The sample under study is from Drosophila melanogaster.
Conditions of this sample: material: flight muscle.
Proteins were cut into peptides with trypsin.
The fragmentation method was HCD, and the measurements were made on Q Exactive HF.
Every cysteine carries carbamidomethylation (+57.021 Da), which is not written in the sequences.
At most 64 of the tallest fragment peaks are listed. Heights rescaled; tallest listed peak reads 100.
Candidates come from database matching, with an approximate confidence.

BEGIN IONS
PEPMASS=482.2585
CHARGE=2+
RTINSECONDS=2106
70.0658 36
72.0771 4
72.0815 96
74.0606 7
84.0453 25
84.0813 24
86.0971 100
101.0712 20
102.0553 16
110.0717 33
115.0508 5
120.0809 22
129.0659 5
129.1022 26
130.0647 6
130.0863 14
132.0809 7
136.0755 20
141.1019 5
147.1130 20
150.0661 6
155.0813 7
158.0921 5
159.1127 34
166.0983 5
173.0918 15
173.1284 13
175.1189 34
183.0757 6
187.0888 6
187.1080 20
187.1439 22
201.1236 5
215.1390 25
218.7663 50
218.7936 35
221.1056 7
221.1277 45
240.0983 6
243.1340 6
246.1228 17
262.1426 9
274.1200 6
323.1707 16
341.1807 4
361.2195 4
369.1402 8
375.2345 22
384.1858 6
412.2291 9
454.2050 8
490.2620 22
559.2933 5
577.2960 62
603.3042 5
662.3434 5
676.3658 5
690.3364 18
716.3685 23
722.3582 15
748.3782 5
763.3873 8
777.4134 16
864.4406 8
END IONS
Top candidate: VSSSIESVR
Assignment confidence: highly likely
Molecular formula: C39H70N12O16; Bond coverage: 6 of 8; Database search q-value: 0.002; Residues whose order the peaks leave open: S3-I5
Marked peaks:
175.1189: y1
361.2195: y3
490.2620: y4
777.4134: y7
864.4406: y8
187.1080: b2
603.3042: b6
690.3364: b7
158.0921: y1-NH3
159.1127: a2
72.0815: immonium V
84.0453: immonium E-H2O
86.0971: immonium L/I
102.0553: immonium E